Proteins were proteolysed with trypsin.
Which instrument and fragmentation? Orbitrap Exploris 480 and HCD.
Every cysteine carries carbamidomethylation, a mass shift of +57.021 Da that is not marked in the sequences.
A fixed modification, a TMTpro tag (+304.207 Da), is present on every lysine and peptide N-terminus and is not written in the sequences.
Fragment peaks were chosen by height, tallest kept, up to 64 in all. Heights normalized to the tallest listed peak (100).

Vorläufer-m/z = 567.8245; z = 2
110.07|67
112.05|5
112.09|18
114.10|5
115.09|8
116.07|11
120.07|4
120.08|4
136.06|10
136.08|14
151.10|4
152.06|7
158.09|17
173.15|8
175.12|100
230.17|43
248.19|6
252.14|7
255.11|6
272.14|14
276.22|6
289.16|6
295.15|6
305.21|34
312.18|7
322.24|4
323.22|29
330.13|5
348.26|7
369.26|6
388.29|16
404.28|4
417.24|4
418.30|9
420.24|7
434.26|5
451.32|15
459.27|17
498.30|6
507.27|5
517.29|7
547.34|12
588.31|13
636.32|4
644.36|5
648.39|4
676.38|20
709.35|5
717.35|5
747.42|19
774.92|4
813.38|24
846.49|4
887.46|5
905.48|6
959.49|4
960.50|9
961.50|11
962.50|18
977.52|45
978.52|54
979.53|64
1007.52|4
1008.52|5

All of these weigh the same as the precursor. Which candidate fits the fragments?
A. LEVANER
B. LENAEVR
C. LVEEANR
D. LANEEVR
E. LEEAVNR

LEEAVNR, option E.

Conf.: 0.99
Peak labels: 112.09 (Imm-R-NH3); 158.09 (y1-NH3+); 175.12 (y1+); 272.14 (y2-NH3+); 289.16 (y2+); 305.21 (whole tag); 330.13 (internal EEA); 418.30 (b1+); 459.27 (y4+); 547.34 (b2+); 588.31 (y5+); 648.39 (a3+); 676.38 (b3+); 717.35 (y6+); 747.42 (b4+); 846.49 (b5+)